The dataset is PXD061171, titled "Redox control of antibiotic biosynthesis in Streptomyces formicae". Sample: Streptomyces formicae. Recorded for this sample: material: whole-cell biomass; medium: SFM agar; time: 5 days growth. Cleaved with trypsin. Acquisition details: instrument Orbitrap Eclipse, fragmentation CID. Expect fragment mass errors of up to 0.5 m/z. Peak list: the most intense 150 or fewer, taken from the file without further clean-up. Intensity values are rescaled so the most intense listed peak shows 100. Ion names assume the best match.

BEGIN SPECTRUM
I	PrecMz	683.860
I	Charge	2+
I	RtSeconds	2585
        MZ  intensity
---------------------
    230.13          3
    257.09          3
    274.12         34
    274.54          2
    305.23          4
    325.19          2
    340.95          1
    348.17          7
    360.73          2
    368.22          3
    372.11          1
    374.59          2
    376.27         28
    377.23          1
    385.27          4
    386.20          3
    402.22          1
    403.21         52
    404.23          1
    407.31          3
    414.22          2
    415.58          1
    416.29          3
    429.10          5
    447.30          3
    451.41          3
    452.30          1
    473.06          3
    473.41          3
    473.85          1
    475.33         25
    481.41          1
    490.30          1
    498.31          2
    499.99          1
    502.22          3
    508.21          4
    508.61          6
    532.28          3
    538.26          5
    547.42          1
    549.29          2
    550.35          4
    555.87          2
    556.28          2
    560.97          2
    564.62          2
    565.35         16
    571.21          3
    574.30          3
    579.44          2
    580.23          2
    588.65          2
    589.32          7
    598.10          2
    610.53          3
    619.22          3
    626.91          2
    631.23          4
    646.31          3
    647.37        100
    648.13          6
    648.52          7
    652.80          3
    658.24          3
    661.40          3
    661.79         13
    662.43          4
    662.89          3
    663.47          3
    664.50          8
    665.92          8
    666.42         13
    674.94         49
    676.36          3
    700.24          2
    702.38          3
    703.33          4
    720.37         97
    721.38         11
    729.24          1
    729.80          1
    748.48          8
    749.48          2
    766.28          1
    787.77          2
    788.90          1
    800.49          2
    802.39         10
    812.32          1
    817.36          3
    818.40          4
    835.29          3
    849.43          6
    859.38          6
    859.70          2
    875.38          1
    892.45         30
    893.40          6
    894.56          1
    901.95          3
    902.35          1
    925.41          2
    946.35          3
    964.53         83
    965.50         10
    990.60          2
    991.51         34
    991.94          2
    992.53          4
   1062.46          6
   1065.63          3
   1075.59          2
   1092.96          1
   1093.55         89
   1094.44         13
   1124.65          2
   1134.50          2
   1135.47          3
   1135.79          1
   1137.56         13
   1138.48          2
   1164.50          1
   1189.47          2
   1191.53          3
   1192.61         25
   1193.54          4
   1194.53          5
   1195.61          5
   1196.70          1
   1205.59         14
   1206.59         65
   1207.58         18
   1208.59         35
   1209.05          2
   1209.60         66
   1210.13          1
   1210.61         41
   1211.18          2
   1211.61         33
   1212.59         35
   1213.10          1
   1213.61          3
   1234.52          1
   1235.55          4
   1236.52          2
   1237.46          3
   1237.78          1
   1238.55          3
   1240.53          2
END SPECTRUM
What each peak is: 274.12 [y2], 376.27 [b1], 377.23 [b1 isotope], 385.27 [y3-H2O], 403.21 [y3], 404.23 [y3 isotope], 447.30 [a2], 475.33 [b2], 532.28 [b3], 647.37 [b4], 674.94 [prec-H2O++], 702.38 [y6-H2O], 703.33 [y6-NH3], 720.37 [y6], 721.38 [y6 isotope], 748.48 [b5], 749.48 [b5 isotope], 817.36 [y7-H2O], 818.40 [y7-NH3], 849.43 [b6], 892.45 [y8], 893.40 [y8 isotope], 964.53 [b7], 965.50 [b7 isotope], 991.51 [y9], 1075.59 [b8-H2O], 1093.55 [b8], 1094.44 [b8 isotope], 1192.61 [b9], 1193.54 [b9 isotope]
Sequence: [TMTpro]-AVGDTTDEVR, probability 99%
Formula: C50[13C]7H96N14[15N]2O22
Explained intensity: 53%
Cleavages seen: 9 of 9
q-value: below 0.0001
From protein: tRNA threonylcarbamoyladenosine biosynthesis protein TsaE (KY5_4837, A0A291QEJ5)
Residues: 140-149
Organism: Streptomyces formicae
Measured neutral mass: 1365.705 Da